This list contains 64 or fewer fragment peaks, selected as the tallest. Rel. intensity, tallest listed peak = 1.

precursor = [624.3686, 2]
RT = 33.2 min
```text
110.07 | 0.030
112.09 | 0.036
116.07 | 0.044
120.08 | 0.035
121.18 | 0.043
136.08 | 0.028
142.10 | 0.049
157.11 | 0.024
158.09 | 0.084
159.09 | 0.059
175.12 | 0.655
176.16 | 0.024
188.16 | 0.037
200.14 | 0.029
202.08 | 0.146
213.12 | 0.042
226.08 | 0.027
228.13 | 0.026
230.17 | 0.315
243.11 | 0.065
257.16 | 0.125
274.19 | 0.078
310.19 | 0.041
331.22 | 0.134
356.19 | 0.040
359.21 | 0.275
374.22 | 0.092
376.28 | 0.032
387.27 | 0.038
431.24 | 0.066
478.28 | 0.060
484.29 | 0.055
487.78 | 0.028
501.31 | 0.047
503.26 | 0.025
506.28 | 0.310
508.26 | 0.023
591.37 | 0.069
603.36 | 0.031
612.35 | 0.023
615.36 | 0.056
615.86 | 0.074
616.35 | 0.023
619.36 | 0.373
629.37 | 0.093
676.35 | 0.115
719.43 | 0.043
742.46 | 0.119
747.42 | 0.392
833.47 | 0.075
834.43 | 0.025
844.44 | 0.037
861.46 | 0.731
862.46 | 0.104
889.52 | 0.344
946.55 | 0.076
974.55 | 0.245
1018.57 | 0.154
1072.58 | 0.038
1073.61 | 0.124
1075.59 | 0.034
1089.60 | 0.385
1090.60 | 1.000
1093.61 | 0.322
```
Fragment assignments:
y1+	175.12
y2+	274.19
y3+	387.27
y4+	501.31
y5+	629.37
y6+	742.46
y7+	889.52
b1+	359.21
b2+	506.28
b3+	619.36
b4+	747.42
b5+	861.46
b6+	974.55
y1-H2O+	157.11
y1-NH3+	158.09
y2-NH3+	257.16
y4-NH3+	484.29
y5-NH3+	612.35
b5-NH3+	844.44
a1+	331.22
a2+	478.28
a3+	591.37
a4+	719.43
a5+	833.47
a6+	946.55
precursor-H2O++	615.36
precursor-NH3++	615.86
internal NI-CO	200.14
internal NI	228.13
internal QN	243.11
internal IQN	356.19
internal FIQN	503.26
imm R-NH3	112.09
imm F	120.08
intact tag	230.17
Best candidate: (tmt)-EFIQNIVR
Probability: 0.99
Modified residues: a TMT 6/10/11-plex tag on the N-terminus; Formula: C54[13C]4H95N14[15N]O15; Calculated monoisotopic mass: 1246.7237 Da; Precursor error: -0.8 ppm; Matched intensity: 62%; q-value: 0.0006; From protein: 5'-nucleotidase SurE (surE, A0A411DS38); Order not fixed by the main ion series: none

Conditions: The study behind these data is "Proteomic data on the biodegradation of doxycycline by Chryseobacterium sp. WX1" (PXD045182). The sample was obtained from Chryseobacterium sp. P567. Proteolysis: trypsin. Spectra from Orbitrap Exploris 480, fragmentation method HCD.